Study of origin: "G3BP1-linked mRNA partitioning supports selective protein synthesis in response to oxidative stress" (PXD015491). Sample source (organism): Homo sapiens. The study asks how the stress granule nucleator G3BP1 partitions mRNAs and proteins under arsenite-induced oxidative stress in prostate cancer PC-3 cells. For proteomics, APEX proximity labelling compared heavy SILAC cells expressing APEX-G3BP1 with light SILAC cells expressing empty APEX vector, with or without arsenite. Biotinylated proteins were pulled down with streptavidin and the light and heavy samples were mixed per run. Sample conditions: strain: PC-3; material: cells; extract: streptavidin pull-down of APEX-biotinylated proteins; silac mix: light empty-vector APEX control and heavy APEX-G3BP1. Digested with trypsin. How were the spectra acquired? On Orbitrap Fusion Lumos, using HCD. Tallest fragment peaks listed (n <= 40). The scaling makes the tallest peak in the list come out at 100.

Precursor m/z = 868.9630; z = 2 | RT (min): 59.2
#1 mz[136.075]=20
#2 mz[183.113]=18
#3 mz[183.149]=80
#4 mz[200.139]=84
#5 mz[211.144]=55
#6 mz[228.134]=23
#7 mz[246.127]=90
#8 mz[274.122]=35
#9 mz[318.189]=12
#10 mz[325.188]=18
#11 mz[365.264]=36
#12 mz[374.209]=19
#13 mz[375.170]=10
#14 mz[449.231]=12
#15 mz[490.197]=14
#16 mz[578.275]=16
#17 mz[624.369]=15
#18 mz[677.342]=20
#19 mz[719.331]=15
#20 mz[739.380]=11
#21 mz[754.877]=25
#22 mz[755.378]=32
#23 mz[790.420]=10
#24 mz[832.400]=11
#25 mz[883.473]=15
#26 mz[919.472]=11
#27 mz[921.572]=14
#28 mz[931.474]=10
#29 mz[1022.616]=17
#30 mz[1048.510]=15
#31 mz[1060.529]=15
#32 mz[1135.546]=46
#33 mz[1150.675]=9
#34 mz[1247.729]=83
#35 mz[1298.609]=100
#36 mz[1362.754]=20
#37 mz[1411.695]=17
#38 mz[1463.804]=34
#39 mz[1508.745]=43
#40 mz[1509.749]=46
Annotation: 365.264 y3; 921.572 y8; 1022.616 y9; 1150.675 y10; 1247.729 y11; 624.369 y11++; 1362.754 y12; 1463.804 y13; 274.122 b2; 375.170 b3; 490.197 b4; 246.127 a2
Best candidate: C[Carbamidomethyl]ITDPQTGLC[Carbamidomethyl]LLPLK[Label:13C(6)15N(2)]
Estimated confidence: high, 99%
PTMs: carbamidomethylation on C1, carbamidomethylation on C10 and a heavy SILAC label on K15 | Formula: C69[13C]6H129N17[15N]2O23S2 | Error: +1.3 ppm | Explained intensity: 32% | Bonds covered: 7 of 14 | From protein: Plectin (PLEC, Q15149) | Residues: 4245-4259 | Taxon: Homo sapiens | Measured neutral mass: 1735.911 Da | Residues the ladder does not order: C1-I2, G8-L12, P13-K15